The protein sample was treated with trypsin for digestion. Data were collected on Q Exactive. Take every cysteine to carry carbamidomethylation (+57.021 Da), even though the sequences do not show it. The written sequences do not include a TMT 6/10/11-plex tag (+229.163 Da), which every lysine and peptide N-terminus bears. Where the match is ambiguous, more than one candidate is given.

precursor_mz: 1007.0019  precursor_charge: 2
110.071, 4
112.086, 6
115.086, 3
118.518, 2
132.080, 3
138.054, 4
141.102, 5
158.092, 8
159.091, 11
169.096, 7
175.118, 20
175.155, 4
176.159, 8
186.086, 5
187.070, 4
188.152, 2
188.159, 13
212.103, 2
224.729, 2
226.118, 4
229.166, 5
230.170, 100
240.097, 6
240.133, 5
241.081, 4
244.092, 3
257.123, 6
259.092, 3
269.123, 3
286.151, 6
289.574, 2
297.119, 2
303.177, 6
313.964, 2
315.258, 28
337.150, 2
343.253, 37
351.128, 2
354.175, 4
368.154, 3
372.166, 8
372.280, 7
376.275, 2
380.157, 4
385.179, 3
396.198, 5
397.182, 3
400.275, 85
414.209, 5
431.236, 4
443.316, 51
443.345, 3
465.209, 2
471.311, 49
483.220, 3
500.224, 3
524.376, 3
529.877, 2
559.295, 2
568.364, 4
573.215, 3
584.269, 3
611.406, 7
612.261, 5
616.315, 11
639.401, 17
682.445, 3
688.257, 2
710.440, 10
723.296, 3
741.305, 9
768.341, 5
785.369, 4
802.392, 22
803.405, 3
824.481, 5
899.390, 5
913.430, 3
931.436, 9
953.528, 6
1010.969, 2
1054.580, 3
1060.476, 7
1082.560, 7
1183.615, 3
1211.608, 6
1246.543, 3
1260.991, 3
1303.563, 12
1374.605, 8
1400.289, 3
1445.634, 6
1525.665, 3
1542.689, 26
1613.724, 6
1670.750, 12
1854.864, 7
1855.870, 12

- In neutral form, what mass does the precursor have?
  The value is 2011.989 Da, the product of (m/z − 1.00728) and 2.

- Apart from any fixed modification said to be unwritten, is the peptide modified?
  Nope.

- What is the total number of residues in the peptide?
  17 residues.

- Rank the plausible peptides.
  LGAPAAGGEEEWGQQQR (99%)

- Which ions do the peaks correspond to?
  Imm-R-17 (112.086), internal-AP-28 (141.102), y1-17 (158.092), Imm-W (159.091), internal-AP (169.096), y1 (175.118), internal-GQ (186.086), internal-GE (187.070), internal-GAP (226.118), whole tag (230.170), internal-APA (240.133), internal-EE-18 (241.081), internal-GGE (244.092), internal-QQ (257.123), internal-EE (259.092), y2-17 (286.151), y2 (303.177), a1 (315.258), b1 (343.253), internal-PAAGG (354.175), internal-WGQ (372.166), a2 (372.280), internal-QQQ (385.179), b2 (400.275), y3-17 (414.209), y3 (431.236), a3 (443.316), b3 (471.311), internal-PAAGGE (483.220), internal-WGQQ (500.224), y4 (559.295), b4 (568.364), a5 (611.406), y5 (616.315), b5 (639.401), a6 (682.445), b6 (710.440), y6-17 (785.369), y6 (802.392), b8 (824.481), y7-18 (913.430), y7 (931.436), b9 (953.528), y8 (1060.476), b10 (1082.560), a11 (1183.615), b11 (1211.608), y10 (1246.543), y11 (1303.563), y12 (1374.605), y13 (1445.634), y14-17 (1525.665), y14 (1542.689), y15 (1613.724), y16 (1670.750)

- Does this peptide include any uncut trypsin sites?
  No site was missed.

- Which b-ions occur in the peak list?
  b1, b2, b3, b4, b5, b6, b8, b9, b10 and b11.